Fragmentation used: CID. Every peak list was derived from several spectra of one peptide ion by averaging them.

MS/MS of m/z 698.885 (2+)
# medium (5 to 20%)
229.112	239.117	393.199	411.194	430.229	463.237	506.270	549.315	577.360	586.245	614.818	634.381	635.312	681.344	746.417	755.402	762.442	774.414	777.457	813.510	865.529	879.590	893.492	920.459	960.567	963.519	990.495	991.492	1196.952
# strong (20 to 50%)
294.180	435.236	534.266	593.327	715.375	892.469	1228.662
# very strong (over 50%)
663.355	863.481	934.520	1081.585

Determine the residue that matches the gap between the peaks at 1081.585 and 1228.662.
Delta = 147.077; match: phenylalanine (F) (residue mass 147.068).

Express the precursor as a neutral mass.
Computed: 1395.755 Da. Method: (m/z − 1.00728) × 2.

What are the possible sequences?
#1 APFFATQGGLLFK [99%]

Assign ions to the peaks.
294.180 (y2); 435.236 (a4); 463.237 (b4); 506.270 (a5); 534.266 (b5); 577.360 (y5); 614.818 (y11^2); 634.381 (y6); 635.312 (b6); 663.355 (y12^2); 762.442 (y7); 863.481 (y8); 934.520 (y9); 990.495 (b10); 1081.585 (y10); 1228.662 (y11)

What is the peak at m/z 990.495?
For m/z 990.495, the assignment is b10: the first 10 residues (APFFATQGGL), charge 1+.